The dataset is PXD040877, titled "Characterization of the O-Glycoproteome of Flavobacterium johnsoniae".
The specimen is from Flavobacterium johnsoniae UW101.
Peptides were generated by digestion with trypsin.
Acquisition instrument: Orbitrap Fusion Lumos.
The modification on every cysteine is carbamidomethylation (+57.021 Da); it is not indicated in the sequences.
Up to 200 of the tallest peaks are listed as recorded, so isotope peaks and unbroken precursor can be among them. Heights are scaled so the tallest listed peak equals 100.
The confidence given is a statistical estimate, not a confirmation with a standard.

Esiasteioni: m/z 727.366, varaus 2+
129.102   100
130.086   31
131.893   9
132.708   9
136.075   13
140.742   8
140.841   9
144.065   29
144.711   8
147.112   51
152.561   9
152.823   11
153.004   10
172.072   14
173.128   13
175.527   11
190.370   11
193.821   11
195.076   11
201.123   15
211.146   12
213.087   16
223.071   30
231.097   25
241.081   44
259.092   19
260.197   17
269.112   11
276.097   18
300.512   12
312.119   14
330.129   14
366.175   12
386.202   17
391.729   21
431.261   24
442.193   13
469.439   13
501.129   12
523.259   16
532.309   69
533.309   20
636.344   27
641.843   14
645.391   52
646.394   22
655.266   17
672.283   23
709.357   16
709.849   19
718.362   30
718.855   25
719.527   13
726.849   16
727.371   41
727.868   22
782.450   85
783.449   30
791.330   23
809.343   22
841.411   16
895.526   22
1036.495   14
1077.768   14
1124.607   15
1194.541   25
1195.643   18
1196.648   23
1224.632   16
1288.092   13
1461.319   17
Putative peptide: (+42.01)-ESADNLHITGNIK
Reliability: 0.90
Mods: acetylation on the N-terminus
Molecular formula: C61H100N18O23
Monoisotopic mass: 1452.7209 Da
Bond coverage: 9 of 12
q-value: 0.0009
From protein: Hypothetical lipoprotein (Fjoh_0264, A5FNC0)
Species: Flavobacterium johnsoniae
Precursor neutral mass: 1452.717 Da
Residues whose order the peaks leave open: D4-L6, G10-N11
Assigned peaks:
- y1 +K, 147.112
- y2 +I, 260.197
- y4 +GN, 431.261
- y5 +T, 532.309
- y6 +I, 645.391
- y7 +H, 782.450
- y7++, 391.729
- y10 +DNL, 1124.607
- y11 +A, 1195.643
- y12++ +S, 641.843
- b2 +(+42.01)-ES, 259.092
- b3 +A, 330.129
- b6 +DNL, 672.283
- b7 +H, 809.343
- b11, 1194.541
- y1-H2O, 129.102
- y1-NH3, 130.086
- b2-H2O, 241.081
- b3-H2O, 312.119
- b7-H2O, 791.330
- a1, 144.065
- a2, 231.097
- precursor-H2O++, 718.362
- precursor-NH3++, 718.855
- precursor++, 727.371
- int. GN, 172.072
- int. ITGN, 386.202
- y5 iso1, 533.309
- y6 iso1, 646.394
- precursor++ iso1, 727.868
- y7 iso1, 783.449
- y11 iso1, 1196.648